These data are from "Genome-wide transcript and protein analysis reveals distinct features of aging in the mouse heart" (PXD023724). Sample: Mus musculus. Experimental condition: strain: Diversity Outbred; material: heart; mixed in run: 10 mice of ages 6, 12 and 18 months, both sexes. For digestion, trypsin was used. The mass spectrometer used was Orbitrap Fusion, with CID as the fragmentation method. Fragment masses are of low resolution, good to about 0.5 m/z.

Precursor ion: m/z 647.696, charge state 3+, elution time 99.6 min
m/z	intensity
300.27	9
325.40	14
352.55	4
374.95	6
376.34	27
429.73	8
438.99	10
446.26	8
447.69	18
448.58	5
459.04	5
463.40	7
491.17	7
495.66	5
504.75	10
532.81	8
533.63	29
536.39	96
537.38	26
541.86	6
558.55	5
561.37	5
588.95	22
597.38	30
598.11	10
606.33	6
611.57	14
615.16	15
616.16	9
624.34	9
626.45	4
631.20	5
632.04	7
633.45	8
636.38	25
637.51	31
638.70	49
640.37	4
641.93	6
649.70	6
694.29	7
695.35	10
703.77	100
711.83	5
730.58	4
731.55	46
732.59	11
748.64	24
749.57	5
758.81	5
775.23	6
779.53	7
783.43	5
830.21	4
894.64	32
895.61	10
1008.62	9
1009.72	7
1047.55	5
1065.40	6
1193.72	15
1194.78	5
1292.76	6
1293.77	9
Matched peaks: 325.40 [y(3)++], 374.95 [y(4)++], 376.34 [y(1)], 438.99 [y(5)++ or b(6)-H2O++], 447.69 [b(6)++], 504.75 [b(7)++], 533.63 [b(8)++], 536.39 [y(2)], 537.38 [y(2) 13C], 561.37 [b(3)], 597.38 [b(9)++], 703.77 [b(11)++], 730.58 [y(4)-H2O], 731.55 [b(5)], 732.59 [b(5) 13C], 748.64 [y(4)], 749.57 [y(4) 13C], 783.43 [b(12)++], 894.64 [b(6)], 895.61 [b(6) 13C], 1008.62 [b(7)], 1009.72 [b(7) 13C], 1193.72 [b(9)], 1194.78 [b(9) 13C], 1292.76 [b(10)]
Rank 1: [+229.1629]-ALM[+15.9949]GLYNGQVLC[+57.0215]K[+229.1629] - high
Molecular formula: C80[13C]8H147N19[15N]2O23S2
Calculated monoisotopic mass: 1940.0629 Da
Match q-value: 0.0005
Source protein: Trifunctional enzyme subunit alpha, mitochondrial (Hadha, Q8BMS1)
Neutral mass: 1940.066 Da
Order taken from the database: A1-M3, G4-L5